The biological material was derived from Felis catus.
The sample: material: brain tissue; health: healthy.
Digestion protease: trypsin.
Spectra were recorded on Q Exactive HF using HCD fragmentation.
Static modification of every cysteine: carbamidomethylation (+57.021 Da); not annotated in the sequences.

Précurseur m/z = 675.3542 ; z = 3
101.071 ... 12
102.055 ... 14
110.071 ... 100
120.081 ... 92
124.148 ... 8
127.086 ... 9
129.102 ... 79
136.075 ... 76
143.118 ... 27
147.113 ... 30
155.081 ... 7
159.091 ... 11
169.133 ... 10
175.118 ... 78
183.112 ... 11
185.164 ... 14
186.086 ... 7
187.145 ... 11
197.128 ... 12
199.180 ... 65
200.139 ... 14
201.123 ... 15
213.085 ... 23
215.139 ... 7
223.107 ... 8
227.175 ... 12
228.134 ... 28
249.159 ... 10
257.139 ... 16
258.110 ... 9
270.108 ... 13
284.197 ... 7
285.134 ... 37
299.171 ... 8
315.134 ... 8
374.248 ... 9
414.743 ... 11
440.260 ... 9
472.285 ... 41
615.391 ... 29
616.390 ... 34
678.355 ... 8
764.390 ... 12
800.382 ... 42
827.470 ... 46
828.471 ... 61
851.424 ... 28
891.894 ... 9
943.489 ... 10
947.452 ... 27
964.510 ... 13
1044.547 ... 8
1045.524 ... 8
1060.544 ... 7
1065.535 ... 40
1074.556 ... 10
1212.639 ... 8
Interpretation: TLRGQEDFILSYEPVTR (99%)
Modifications: none
Elemental formula: C90H142N24O29
Cleavages seen: 8 of 16
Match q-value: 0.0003
From protein: Discs large MAGUK scaffold protein 2 (DLG2, A0ABI7Z6U2)
Position in protein: 640-656
Annotation:
| m/z | ion |
|---|---|
| 175.118 | y1 |
| 472.285 | y4 |
| 764.390 | y6 |
| 851.424 | y7 |
| 964.510 | y8 |
| 215.139 | b2 |
| 800.382 | b7 |
| 947.452 | b8 |
| 1060.544 | b9 |
| 228.134 | y4-NH3(2+) |
| 197.128 | b2-H2O |
| 187.145 | a2 |
| 101.071 | imm. Q |
| 102.055 | imm. E |
| 120.081 | imm. F |
| 136.075 | imm. Y |